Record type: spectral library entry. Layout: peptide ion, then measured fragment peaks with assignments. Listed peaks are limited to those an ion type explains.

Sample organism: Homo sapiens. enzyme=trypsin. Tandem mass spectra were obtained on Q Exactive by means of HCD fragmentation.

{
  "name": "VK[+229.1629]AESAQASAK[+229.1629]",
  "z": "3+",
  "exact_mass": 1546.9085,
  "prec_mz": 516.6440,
  "MZ": [159.08, 173.09, 183.08, 200.10, 201.09, 230.17, 269.12, 270.11, 287.13, 288.12, 376.28, 429.30, 447.31, 457.33, 528.37, 534.35, 558.35, 605.38, 629.42, 645.37, 657.41, 716.41, 733.44, 744.45, 787.49, 815.48],
  "relInt": [160, 47, 33, 79, 87, 999, 38, 132, 57, 52, 881, 89, 501, 395, 221, 996, 57, 757, 46, 53, 233, 194, 145, 231, 61, 188],
  "ann": ["internal SA", "internal AE-CO", "internal AE-H2O", "internal AQ", "internal AE", "intact tag", "internal SAQ-H2O", "internal AES-H2O", "internal SAQ", "internal AES", "y1", "y2-H2O", "y2", "b2", "b3", "y3", "internal K[+229.1629]AE", "y4", "a4", "internal K[+229.1629]AES", "b4", "y5-NH3", "y5", "b5", "a6", "b6"]
}
Confidence in the match: confident

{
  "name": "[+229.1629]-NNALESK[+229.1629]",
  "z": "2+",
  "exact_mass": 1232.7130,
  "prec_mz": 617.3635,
  "MZ": [230.17, 316.22, 344.21, 376.28, 430.26, 458.26, 463.31, 501.30, 529.29, 574.34, 592.35, 608.36, 608.85, 642.38, 705.43, 771.42, 776.47, 858.45, 890.52],
  "relInt": [999, 48, 249, 295, 113, 196, 345, 96, 309, 37, 225, 47, 313, 238, 146, 301, 141, 30, 46],
  "ann": ["intact tag", "a1", "b1", "y1", "a2", "b2", "y2", "a3", "b3", "y3-H2O", "y3", "p-H2O++", "p-NH3++", "b4", "y4", "b5", "y5", "b6", "y6"]
}
Confidence in the match: confident

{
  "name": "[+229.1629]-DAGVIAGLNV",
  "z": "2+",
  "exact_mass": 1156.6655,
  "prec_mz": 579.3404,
  "MZ": [143.12, 171.11, 185.13, 214.12, 215.10, 228.13, 230.17, 232.13, 242.15, 285.16, 345.20, 388.24, 416.23, 445.26, 473.26, 544.33, 572.32, 657.41, 685.41, 728.45, 756.45, 785.47, 813.47, 898.55, 926.55],
  "relInt": [89, 59, 16, 14, 124, 42, 138, 82, 54, 21, 85, 32, 75, 17, 369, 294, 999, 58, 483, 16, 245, 13, 460, 22, 21],
  "ann": ["internal GL-CO", "internal GL", "internal IA", "y2-H2O", "y2-NH3", "internal LN", "intact tag", "y2", "internal IAG", "internal GLN", "b1", "a2", "b2", "a3", "b3", "a4", "b4", "a5", "b5", "a6", "b6", "a7", "b7", "a8", "b8"]
}
Confidence in the match: confident

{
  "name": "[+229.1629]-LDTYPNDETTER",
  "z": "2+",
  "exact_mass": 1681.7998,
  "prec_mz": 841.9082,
  "MZ": [136.08, 175.12, 212.10, 230.17, 231.10, 287.13, 304.16, 315.26, 327.13, 343.25, 456.17, 458.28, 506.25, 531.33, 541.32, 559.33, 617.29, 635.30, 694.40, 704.38, 722.39, 961.42, 1048.51, 1124.48, 1225.53, 1340.56],
  "relInt": [29, 354, 61, 999, 41, 79, 72, 244, 241, 298, 97, 978, 183, 75, 50, 347, 66, 779, 252, 78, 685, 413, 243, 98, 483, 236],
  "ann": ["immonium Y", "y1", "internal PN", "intact tag", "internal ET", "y2-NH3", "y2", "a1", "internal PND", "b1", "internal PNDE", "b2", "y4", "a3", "b3-H2O", "b3", "y5-H2O", "y5", "a4", "b4-H2O", "b4", "y8", "b7", "y9", "y10", "y11"]
}
Confidence in the match: confident

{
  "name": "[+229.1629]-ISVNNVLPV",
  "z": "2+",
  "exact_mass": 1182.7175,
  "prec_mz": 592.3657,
  "MZ": [183.15, 211.14, 215.14, 229.09, 230.17, 315.26, 328.22, 343.25, 412.28, 430.29, 501.36, 511.35, 529.35, 615.40, 643.40, 729.45, 740.41, 757.44, 828.51, 839.48, 856.51, 941.60, 969.59],
  "relInt": [15, 18, 937, 31, 131, 64, 25, 153, 37, 250, 51, 24, 173, 25, 385, 200, 31, 999, 201, 24, 306, 15, 56],
  "ann": ["internal LP-CO", "internal LP", "y2", "internal NN", "intact tag", "a1", "y3", "b1", "b2-H2O", "b2", "a3", "b3-H2O", "b3", "a4", "b4", "a5", "b5-NH3", "b5", "a6", "b6-NH3", "b6", "a7", "b7"]
}
Confidence in the match: confident